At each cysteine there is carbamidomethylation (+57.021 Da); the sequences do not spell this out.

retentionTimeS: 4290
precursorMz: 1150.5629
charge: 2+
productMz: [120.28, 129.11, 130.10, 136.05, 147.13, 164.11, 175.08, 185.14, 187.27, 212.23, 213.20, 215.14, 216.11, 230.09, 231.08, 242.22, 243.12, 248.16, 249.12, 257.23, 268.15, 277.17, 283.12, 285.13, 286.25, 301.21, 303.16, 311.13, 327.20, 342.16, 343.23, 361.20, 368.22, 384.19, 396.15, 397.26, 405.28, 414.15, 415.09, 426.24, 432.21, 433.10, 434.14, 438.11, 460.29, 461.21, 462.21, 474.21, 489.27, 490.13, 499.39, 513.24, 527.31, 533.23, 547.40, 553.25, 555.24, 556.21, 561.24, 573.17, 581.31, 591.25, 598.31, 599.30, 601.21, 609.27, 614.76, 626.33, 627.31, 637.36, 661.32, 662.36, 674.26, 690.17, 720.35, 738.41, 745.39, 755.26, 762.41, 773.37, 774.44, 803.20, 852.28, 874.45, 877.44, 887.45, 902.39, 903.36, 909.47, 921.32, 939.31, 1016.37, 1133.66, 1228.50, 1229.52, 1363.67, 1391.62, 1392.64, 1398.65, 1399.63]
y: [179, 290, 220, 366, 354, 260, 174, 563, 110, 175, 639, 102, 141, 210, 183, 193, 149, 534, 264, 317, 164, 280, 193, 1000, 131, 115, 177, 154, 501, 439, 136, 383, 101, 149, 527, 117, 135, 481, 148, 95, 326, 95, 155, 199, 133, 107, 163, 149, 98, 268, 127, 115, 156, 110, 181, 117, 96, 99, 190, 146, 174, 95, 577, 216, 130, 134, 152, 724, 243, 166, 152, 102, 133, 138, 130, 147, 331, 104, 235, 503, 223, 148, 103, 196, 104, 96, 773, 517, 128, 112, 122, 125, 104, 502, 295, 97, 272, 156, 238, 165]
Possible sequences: {"VLEFHFEPNDYFTNSVLTK": "99%"}
PTMs: none
Precursor error: -2.1 ppm
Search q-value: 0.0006
Organism: Homo sapiens
Neutral mass: 2299.111 Da
Explained peaks:
b(7): 902.39
b(5): 626.33
b(2): 213.20
a(5): 598.31
a(2): 185.14
y(2): 248.16
b(7) iso1: 903.36
b(6): 773.37
b(10): 1228.50
b(3): 342.16
y(3): 361.20
imm. Y: 136.05
y(1): 147.13
a(6) or y(7)-NH3: 745.39
b(10) iso1: 1229.52
y(1)-H2O: 129.11
b(11): 1391.62
b(5) iso1: 627.31
y(12): 1398.65
y(7): 762.41
b(6) iso1: 774.44
y(2)-H2O: 230.09
a(7): 874.45
y(5): 547.40
y(12) iso1: 1399.63
b(11) iso1: 1392.64
y(6): 661.32
y(4): 460.29
y(8): 909.47
b(4): 489.27
a(11): 1363.67

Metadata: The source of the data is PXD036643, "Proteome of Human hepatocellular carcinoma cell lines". Organism(s): Homo sapiens. Proteolysis: trypsin. Fragmentation was carried out by HCD, with Q Exactive HF as the instrument. Expect fragment mass errors of up to 0.5 m/z.